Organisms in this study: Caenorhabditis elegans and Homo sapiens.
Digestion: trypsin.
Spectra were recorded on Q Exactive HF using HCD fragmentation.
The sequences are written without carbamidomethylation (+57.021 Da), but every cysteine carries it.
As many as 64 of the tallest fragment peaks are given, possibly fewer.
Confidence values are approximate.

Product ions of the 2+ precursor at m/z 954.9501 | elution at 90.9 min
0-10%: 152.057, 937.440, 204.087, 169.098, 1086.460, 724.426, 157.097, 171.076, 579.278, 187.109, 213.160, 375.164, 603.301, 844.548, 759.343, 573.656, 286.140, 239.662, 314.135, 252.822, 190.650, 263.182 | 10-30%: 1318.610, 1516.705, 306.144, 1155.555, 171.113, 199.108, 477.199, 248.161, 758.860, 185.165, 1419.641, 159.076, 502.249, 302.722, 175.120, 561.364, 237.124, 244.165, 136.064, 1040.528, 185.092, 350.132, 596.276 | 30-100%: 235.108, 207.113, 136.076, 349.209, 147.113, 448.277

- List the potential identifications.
  AYASPTYDSDNYIVTTK (0.99)

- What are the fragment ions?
  136.08 Imm-Y
147.11 y(1)
157.10 internal SP-CO
159.08 internal AS
171.11 internal PT-CO
185.09 internal SP
185.17 internal IV-CO
199.11 internal PT
207.11 a(2)
213.16 internal IV
235.11 b(2)
248.16 y(2)
286.14 internal SPT
306.14 b(3)
349.21 y(3)
375.16 b(4)-H2O
448.28 y(4)
477.20 internal PTYD
561.36 y(5)
724.43 y(6)
758.86 y(13)++
1040.53 y(9)
1155.56 y(10)
1318.61 y(11)
1516.71 y(13)

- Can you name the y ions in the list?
  y1, y2, y3, y4, y5, y6, y9, y10, y11 and y13.